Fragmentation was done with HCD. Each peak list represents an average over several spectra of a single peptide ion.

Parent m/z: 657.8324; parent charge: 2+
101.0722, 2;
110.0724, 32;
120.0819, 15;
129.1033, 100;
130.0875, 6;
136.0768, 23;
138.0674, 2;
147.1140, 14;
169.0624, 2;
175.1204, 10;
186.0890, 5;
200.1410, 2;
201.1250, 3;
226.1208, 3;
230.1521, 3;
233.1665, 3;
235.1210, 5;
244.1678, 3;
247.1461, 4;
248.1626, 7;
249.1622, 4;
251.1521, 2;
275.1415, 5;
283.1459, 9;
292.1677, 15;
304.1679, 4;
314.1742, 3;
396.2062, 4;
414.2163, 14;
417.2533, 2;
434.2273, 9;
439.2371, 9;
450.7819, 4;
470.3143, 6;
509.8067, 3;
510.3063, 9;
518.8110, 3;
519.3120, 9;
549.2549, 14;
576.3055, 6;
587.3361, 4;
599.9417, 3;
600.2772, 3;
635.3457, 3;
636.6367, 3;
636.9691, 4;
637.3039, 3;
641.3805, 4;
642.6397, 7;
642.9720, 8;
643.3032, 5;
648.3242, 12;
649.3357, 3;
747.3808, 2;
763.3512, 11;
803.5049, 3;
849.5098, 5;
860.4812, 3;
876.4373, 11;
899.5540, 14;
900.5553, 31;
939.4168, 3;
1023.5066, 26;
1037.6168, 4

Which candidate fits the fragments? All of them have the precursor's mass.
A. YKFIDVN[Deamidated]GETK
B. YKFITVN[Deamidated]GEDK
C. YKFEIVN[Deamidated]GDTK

Choice A (YKFIDVN[Deamidated]GETK). Matched b and y ions stand at 11 for A, 8 for B and 8 for C.

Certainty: 0.99
Marked peaks: {"147.1140": "y1", "248.1626": "y2", "434.2273": "y4", "549.2549": "y5", "648.3242": "y6", "763.3512": "y7", "876.4373": "y8", "1023.5066": "y9", "576.3055": "y10++", "292.1677": "b2", "439.2371": "b3", "129.1033": "y1-H2O", "130.0875": "y1-NH3", "230.1521": "y2-H2O", "275.1415": "b2-NH3", "120.0819": "imm F", "136.0768": "imm Y", "649.3357": "y6 isotope"}